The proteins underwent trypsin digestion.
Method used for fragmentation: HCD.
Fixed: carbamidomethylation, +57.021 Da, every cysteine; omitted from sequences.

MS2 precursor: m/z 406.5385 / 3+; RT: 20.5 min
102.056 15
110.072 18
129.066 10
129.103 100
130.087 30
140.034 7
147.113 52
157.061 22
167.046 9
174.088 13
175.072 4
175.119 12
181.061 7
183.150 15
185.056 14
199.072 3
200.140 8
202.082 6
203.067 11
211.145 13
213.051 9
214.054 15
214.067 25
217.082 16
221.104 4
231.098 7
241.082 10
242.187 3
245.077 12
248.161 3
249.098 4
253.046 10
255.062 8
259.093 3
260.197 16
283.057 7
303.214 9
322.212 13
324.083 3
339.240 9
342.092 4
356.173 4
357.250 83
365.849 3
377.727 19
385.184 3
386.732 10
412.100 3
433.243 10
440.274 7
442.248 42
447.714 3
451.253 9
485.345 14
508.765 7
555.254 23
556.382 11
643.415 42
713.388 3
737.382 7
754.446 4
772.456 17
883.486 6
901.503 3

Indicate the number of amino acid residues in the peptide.
Residue count: 11.

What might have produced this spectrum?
{"NSDEESAKPLK": "99%"}

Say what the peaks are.
y1-18 (129.103), y3 (357.250), y1 (147.113), y8-18^2+ (442.248), y6 (643.415), y1-17 (130.087), y7-18^2+ (377.727), y7 (772.456), y2 (260.197), int(ES) (217.082), E immonium (102.056), int(PL-28) (183.150), y4 (485.345), b2-17 (185.056), int(PL) (211.145), y6^2+ (322.212), a2 (174.088), int(DE) (245.077), y5 (556.382), int(SD) (203.067), int(EE-18) (241.082), y7^2+ (386.732), y3-18 (339.240), y8^2+ (451.253), int(AK) (200.140), y9^2+ (508.765), int(EE-28) (231.098), y8-18 (883.486), b2 (202.082), int(SD-28) (175.072), y7-18 (754.446), y2-18 (242.187), y8 (901.503), int(EE) (259.093), int(ES-18) (199.072)

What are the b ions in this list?
b2.